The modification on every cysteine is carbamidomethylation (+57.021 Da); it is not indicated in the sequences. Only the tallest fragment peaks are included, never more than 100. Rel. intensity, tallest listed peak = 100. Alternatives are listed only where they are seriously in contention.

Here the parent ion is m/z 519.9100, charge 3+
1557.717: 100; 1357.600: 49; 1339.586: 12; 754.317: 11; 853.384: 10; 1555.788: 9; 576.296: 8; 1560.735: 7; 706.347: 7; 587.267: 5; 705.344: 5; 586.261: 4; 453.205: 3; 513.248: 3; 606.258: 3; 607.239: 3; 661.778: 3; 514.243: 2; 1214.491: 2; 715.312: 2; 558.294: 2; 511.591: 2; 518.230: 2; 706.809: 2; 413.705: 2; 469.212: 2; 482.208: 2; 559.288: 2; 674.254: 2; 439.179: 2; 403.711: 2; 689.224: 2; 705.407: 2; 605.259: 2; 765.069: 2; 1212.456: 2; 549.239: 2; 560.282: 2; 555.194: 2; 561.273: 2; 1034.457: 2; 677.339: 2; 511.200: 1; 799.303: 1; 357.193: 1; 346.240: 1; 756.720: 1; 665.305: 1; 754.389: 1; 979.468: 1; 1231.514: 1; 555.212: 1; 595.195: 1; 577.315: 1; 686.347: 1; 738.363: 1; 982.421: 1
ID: SIWHDDVEDDKAK - 0.99
PTMs: none
Share of listed intensity explained: 70%
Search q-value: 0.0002
From protein: Chaperone protein ClpD, chloroplastic isoform X1 (LOC107774412, A0A1S3YB31)
Residues: 158-170
Precursor neutral mass: 1556.708 Da
Peaks accounted for: 346.240 -> y3+ | 453.205 -> y11+++ | 514.243 -> p-NH3+++ | 549.239 -> b9++ | 558.294 -> y5-H2O+ | 576.296 -> y5+ | 586.261 -> y10++ | 661.778 -> b11-H2O++ | 705.344 -> y6+ | 754.317 -> b6+ | 853.384 -> b7+ | 982.421 -> b8+ | 1034.457 -> y9+ | 1339.586 -> y11-H2O+ | 1357.600 -> y11+ | 1557.717 -> p+

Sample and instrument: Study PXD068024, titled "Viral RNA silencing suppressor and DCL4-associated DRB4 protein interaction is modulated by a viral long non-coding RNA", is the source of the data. The sample was taken from Nicotiana benthamiana. Sample details: material: leaf; treatment: TurboID-EYFP-p14 (bait); extract: streptavidin enrichment of biotinylated proteins; dose: 200 µM biotin; time: 40 h post-infiltration plus 6 h biotin; method: timsTOF Pro 2, DDA. The proteins were cleaved with trypsin.